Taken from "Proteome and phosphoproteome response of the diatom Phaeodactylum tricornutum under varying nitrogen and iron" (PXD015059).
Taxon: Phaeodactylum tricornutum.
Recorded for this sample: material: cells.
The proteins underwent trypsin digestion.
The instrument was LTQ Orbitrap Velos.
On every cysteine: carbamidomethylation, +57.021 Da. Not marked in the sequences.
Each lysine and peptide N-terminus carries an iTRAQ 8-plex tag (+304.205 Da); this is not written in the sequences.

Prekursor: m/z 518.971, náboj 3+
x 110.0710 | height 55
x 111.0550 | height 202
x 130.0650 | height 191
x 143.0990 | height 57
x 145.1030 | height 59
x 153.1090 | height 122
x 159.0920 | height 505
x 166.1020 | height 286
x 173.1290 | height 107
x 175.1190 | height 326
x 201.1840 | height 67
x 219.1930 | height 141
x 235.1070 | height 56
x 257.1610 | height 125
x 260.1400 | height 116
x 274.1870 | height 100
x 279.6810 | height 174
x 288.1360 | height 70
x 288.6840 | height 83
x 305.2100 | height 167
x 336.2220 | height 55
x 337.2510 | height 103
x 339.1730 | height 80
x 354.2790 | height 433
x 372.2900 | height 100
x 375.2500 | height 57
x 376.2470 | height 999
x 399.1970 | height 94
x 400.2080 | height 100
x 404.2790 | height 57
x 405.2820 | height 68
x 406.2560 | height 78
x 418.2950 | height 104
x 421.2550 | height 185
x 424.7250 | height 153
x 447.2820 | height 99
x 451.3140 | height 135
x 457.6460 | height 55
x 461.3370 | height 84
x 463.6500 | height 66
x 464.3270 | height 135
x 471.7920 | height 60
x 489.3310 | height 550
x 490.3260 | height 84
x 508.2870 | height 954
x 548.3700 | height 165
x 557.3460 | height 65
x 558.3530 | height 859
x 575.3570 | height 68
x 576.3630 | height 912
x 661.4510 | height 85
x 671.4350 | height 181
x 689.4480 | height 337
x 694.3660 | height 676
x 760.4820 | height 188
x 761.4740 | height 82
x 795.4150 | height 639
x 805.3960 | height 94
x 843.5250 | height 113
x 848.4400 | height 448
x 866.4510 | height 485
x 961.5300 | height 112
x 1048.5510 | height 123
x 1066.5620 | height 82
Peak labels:
175.1190,y_1 +R
274.1870,y_2 +V
421.2550,y_3 +F
508.2870,y_4 +S
694.3660,y_5 +W
795.4150,y_6 +T
866.4510,y_7 +A
1066.5620,y_9 +SL
376.2470,b_1 +A
489.3310,b_2 +L
576.3630,b_3 +S
689.4480,b_4 +L
760.4820,b_5 +A
257.1610,y_2-NH3
339.1730,y_5-NH3²⁺
848.4400,y_7-H2O
424.7250,y_7-H2O²⁺
961.5300,y_8-H2O
1048.5510,y_9-H2O
558.3530,b_3-H2O
671.4350,b_4-H2O
843.5250,b_6-H2O
461.3370,a_2
548.3700,a_3
661.4510,a_4
235.1070,int SF
260.1400,int TW-CO
288.1360,int TW
159.0920,imm. W
305.2100,tag ion
Proposed sequence: ALSLATWSFVR
Conf.: 99%
Mods: only the fixed ones | Chemical formula: C66[13C]7H115N18[15N]O18 | Theoretical neutral mass: 1553.8873 Da | Matched intensity: 73% | Bonds covered: 10 of 10 | Measured neutral mass: 1553.891 Da | Order not shown by the fragments: none